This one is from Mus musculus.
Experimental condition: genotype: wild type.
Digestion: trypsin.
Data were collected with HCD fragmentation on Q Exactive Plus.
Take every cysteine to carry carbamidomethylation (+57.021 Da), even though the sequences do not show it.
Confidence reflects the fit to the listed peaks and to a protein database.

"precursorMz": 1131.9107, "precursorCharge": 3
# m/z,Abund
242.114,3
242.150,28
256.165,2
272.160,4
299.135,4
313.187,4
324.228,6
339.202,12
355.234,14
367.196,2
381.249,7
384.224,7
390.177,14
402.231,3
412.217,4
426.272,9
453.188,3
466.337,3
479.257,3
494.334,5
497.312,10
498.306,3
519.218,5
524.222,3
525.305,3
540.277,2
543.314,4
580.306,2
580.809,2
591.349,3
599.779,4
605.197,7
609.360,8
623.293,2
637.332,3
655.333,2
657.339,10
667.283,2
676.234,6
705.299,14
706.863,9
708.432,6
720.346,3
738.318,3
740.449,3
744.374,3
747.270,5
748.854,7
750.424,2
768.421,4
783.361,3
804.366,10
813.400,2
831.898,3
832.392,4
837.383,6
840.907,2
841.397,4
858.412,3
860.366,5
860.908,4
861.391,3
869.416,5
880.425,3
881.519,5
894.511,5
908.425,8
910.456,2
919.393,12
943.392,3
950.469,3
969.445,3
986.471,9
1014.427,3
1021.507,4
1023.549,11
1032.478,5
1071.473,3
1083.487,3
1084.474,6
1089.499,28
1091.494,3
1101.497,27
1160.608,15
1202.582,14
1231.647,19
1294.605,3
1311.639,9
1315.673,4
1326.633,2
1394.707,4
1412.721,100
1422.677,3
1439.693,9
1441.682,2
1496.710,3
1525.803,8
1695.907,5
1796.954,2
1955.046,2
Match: LQIAACSNQDPLQGTTGLIPLLGIDVWEHAY (0.99)
Modifications: only the fixed ones
Error: +0.8 ppm
Intensity explained: 66%
Backbone bonds with an ion: 25 of 30
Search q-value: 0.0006
Taxon: Mus musculus
Precursor neutral mass: 3392.710 Da
Specificity: one end was not made by the enzyme
Residues whose order the peaks leave open: L1-Q2, P11-L12, G17-L18, H29-Y31
Peaks accounted for: b2 (242.150), IAA internal (256.165), TGL internal (272.160), QIA internal (313.187), LIP internal (324.228), PLQ internal (339.202), b3 (355.234), GLIP internal (381.249), QIAA internal (384.224), y3 (390.177), b4 (426.272), WEH internal (453.188), PLLGI internal (494.334), b5 (497.312), y4 (519.218), WEHA internal (524.222), PLLGID internal (609.360), b6 (657.339), y5 (705.299), y12²⁺ (706.863), b7 (744.374), y6 (804.366), b8 (858.412), y7 (919.393), b9-NH3 (969.445), b9 (986.471), y8 (1032.478), b10-H2O (1083.487), b10-NH3 (1084.474), y9 (1089.499), b10 (1101.497), y10 (1202.582), b12-NH3 (1294.605), b12 (1311.639), y11 (1315.673), y12-H2O (1394.707), y12 (1412.721), b13-NH3 (1422.677), b13 (1439.693), b14 (1496.710), y13 (1525.803), y15 (1695.907), y16 (1796.954)